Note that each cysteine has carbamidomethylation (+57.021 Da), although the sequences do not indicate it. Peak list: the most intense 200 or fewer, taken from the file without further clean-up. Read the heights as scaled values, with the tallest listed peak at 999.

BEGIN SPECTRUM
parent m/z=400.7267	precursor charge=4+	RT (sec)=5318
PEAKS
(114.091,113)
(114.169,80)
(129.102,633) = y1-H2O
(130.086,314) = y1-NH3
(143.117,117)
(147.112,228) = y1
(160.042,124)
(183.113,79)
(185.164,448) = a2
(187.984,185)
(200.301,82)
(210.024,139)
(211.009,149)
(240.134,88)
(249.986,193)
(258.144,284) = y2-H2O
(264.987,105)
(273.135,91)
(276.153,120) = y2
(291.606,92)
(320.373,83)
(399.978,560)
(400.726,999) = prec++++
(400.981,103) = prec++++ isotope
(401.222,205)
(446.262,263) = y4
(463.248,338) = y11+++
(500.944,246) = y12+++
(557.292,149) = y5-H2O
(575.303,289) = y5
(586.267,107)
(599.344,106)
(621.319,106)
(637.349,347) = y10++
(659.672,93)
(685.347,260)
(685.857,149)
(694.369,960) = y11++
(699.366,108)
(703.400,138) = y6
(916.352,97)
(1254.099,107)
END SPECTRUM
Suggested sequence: VINWREVKEGIEK
ID confidence: almost certain
Modifications: none
Molecular formula: C72H118N20O21
Theoretical neutral mass: 1598.8780 Da
Share of listed intensity explained: 62%
Cleavages seen: 8 of 12
Neutral mass: 1598.878 Da
Stretches of unproven order: W4-V7, G10-I11

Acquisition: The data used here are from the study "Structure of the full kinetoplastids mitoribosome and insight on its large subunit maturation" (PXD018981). The study covers Leishmania tarentolae and Trypanosoma cruzi cruzi. Proteins precipitated in cold ammonium acetate/methanol, digested with trypsin, analysed by nanoLC-MS/MS on a Q Exactive Plus with EASY-nanoLC 1000, label-free. Digestion was done with trypsin.